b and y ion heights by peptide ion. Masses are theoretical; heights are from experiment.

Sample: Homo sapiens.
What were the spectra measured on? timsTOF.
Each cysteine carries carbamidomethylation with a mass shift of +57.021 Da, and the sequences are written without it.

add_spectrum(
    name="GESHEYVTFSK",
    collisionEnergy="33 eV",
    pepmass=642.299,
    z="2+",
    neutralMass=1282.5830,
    ions=[(234.145, 36, "y2"), (274.103, 20, "b3"), (381.213, 71, "y3"), (411.162, 24, "b4"), (482.261, 20, "y4"), (540.205, 100, "b5"), (581.329, 42, "y5"), (703.268, 21, "b6"), (744.393, 54, "y6"), (802.337, 29, "b7"), (873.435, 25, "y7"), (903.384, 33, "b8"), (1010.494, 17, "y8"), (1050.453, 33, "b9"), (1097.526, 49, "y9"), (1137.485, 23, "b10")]
)

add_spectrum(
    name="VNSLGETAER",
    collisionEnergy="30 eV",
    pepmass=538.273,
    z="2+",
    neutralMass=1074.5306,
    ions=[(214.119, 24, "b2"), (301.151, 14, "b3"), (375.199, 13, "y3"), (414.235, 15, "b4"), (471.256, 30, "b5"), (476.246, 17, "y4"), (600.299, 7, "b6"), (605.289, 39, "y5"), (662.310, 100, "y6"), (775.394, 29, "y7"), (862.427, 35, "y8"), (976.469, 17, "y9")]
)

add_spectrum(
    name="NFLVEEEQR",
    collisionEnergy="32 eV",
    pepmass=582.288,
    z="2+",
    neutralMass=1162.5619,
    ions=[(262.119, 45, "b2"), (303.178, 19, "y2"), (375.203, 55, "b3"), (432.220, 26, "y3"), (474.271, 17, "b4"), (561.263, 47, "y4"), (690.305, 66, "y5"), (732.356, 17, "b6"), (789.374, 100, "y6"), (902.458, 87, "y7")]
)

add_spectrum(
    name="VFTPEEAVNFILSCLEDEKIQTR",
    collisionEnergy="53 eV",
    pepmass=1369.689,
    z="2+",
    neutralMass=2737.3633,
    ions=[(404.225, 100, "y3"), (774.447, 81, "y6"), (889.474, 52, "y7"), (1131.600, 48, "y9"), (1360.715, 38, "b12")]
)

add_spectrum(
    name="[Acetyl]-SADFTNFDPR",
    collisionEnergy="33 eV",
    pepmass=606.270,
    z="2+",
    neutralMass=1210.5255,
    ions=[(201.087, 28, "b2"), (272.172, 58, "y2"), (316.114, 100, "b3"), (387.199, 26, "y3"), (463.182, 21, "b4"), (534.267, 17, "y4"), (564.230, 35, "b5"), (648.310, 16, "y5"), (749.358, 48, "y6"), (825.341, 16, "b7"), (896.426, 19, "y7"), (1011.453, 71, "y8")]
)

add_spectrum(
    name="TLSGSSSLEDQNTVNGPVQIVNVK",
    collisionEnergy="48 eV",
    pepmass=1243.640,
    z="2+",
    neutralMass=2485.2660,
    ions=[(360.224, 61, "y3"), (799.504, 100, "y7"), (896.556, 48, "y8"), (1067.621, 67, "y10"), (1105.501, 45, "b11"), (1166.689, 90, "y11")]
)

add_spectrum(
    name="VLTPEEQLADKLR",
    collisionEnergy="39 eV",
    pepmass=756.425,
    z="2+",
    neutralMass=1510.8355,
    ions=[(213.160, 38, "b2"), (314.207, 27, "b3"), (411.260, 40, "b4"), (416.298, 22, "y3"), (531.325, 54, "y4"), (602.362, 60, "y5"), (669.345, 34, "b6"), (715.446, 27, "y6"), (797.404, 49, "b7"), (843.505, 24, "y7"), (910.488, 24, "b8"), (972.547, 100, "y8"), (981.525, 20, "b9"), (1096.552, 37, "b10"), (1101.590, 42, "y9"), (1198.643, 32, "y10"), (1299.690, 36, "y11"), (1337.731, 15, "b12"), (1412.774, 22, "y12")]
)

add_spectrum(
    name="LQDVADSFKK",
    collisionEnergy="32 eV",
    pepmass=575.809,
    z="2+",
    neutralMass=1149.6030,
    ions=[(275.208, 24, "y2"), (357.177, 35, "b3"), (422.276, 88, "y3"), (456.245, 47, "b4"), (509.308, 32, "y4"), (527.282, 33, "b5"), (624.335, 30, "y5"), (695.372, 79, "y6"), (794.441, 48, "y7"), (876.410, 20, "b8"), (909.468, 100, "y8"), (1037.526, 36, "y9")]
)

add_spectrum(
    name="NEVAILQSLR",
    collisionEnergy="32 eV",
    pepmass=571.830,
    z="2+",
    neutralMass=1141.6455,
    ions=[(244.093, 54, "b2"), (343.161, 49, "b3"), (375.235, 46, "y3"), (414.198, 46, "b4"), (503.294, 33, "y4"), (527.282, 15, "b5"), (616.378, 100, "y5"), (729.462, 19, "y6"), (800.499, 89, "y7"), (899.567, 60, "y8"), (1028.610, 28, "y9")]
)

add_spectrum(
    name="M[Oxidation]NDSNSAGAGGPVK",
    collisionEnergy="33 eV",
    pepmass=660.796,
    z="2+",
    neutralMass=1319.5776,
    ions=[(262.086, 70, "b2"), (343.234, 83, "y3"), (377.113, 69, "b3"), (400.255, 18, "y4"), (457.277, 52, "y5"), (464.145, 36, "b4"), (528.314, 58, "y6"), (578.188, 23, "b5"), (585.336, 65, "y7"), (656.373, 80, "y8"), (665.220, 46, "b6"), (736.257, 31, "b7"), (743.405, 100, "y9"), (857.448, 58, "y10"), (921.337, 40, "b10"), (944.480, 90, "y11"), (1059.506, 62, "y12"), (1173.549, 22, "y13"), (1174.479, 40, "b13")]
)